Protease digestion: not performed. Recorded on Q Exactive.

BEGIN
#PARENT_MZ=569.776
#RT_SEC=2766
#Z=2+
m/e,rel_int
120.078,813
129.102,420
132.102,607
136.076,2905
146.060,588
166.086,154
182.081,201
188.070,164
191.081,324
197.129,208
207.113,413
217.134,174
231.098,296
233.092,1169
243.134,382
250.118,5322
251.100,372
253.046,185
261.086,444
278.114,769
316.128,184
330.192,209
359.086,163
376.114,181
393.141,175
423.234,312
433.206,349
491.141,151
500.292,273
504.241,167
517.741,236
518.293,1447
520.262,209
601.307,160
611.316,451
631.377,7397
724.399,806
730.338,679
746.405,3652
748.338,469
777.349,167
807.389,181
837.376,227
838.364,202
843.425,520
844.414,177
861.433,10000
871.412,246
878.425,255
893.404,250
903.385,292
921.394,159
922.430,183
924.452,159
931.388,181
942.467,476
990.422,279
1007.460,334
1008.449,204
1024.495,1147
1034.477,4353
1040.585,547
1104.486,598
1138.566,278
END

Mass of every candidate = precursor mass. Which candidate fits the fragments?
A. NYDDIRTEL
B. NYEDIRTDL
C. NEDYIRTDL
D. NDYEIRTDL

Answer A: NYDDIRTEL.

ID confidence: 0.99
What each peak is:
y7: 861.433
y5: 631.377
a2: 250.118
y6: 746.405
Imm-Y: 136.076
y4: 518.293
y8: 1024.495
b2: 278.114
y1: 132.102
y7-H2O: 843.425
b2-NH3: 261.086
y2-H2O: 243.134
int. TE: 231.098
b8-NH3: 990.422
b3-NH3: 376.114
b3: 393.141
y8-NH3^2+: 504.241
b6: 777.349
b4-NH3: 491.141